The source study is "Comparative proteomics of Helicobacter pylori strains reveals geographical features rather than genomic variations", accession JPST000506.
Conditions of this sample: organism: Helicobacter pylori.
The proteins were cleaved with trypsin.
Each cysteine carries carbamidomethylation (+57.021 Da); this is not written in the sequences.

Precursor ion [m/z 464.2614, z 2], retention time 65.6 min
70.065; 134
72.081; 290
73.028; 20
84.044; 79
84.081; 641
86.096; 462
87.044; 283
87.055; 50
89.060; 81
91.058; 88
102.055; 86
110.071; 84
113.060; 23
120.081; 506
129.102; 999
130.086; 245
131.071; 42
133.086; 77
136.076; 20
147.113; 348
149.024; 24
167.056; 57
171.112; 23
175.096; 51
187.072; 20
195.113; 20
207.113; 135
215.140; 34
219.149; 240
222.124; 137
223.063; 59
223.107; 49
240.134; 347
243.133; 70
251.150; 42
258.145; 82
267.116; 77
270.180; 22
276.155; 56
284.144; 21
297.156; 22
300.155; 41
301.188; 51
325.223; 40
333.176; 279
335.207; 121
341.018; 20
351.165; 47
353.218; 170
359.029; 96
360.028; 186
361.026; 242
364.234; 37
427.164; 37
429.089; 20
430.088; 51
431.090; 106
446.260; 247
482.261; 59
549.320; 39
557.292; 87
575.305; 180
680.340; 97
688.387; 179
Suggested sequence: [Gln->pyro-Glu]-QKLELGEK
Confidence: 99%
Mods: cyclisation to pyroglutamate on the N-terminus
Elemental formula: C41H70N10O14
Calculated monoisotopic mass: 926.5073 Da
Error: +1.0 ppm
Share of listed intensity explained: 58%
Bond coverage: 6 of 7
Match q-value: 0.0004
Species: Helicobacter pylori
Observed mass: 926.508 Da
What each peak is: 84.044 a1, 84.081 imm K-NH3, 86.096 imm L/I, 102.055 imm E, 129.102 y1-H2O, 130.086 y1-NH3, 147.113 y1, 222.124 b2-H2O, 223.107 b2-NH3, 240.134 b2, 258.145 y2-H2O, 276.155 y2, 300.155 internal-ELG, 325.223 a3, 333.176 y3, 335.207 b3-H2O, 353.218 b3, 446.260 y4, 482.261 b4, 557.292 y5-H2O, 575.305 y5, 688.387 y6